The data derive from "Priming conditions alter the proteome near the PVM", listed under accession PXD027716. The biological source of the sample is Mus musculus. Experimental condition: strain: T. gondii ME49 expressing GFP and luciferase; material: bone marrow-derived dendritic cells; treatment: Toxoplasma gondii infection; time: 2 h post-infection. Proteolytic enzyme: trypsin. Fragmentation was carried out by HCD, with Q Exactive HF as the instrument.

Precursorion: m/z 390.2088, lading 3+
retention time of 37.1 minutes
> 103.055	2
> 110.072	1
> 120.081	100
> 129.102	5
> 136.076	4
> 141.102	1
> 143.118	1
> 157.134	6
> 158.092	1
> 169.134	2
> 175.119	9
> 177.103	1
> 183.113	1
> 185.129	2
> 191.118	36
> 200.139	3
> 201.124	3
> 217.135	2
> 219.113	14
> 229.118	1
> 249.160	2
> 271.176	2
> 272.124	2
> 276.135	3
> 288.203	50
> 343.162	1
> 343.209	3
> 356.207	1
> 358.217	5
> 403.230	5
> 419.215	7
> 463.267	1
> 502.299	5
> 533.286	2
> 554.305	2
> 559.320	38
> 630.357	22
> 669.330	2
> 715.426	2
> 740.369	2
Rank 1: ALFPADHIER
ID confidence: 95%
Modifications: none
Formula: C53H81N15O15
Precursor mass error: +0.8 ppm
Matched intensity: 37%
Neutral mass: 1167.605 Da
Residues whose order the peaks leave open: A1-L2, H7-E9
Annotation: 110.072 [imm. H] | 120.081 [imm. F] | 157.134 [a2] | 158.092 [y1-NH3] | 175.119 [y1] | 185.129 [b2] | 419.215 [y7++] | 554.305 [y4] | 669.330 [y5] | 740.369 [y6]
Likely also present: FAGVDIR, charge 2, m/z 389.22; its peaks: 219.113 [b2] | 276.135 [b3] | 288.203 [y2] | 403.230 [y3] | 502.299 [y4] | 559.320 [y5] | 630.357 [y6]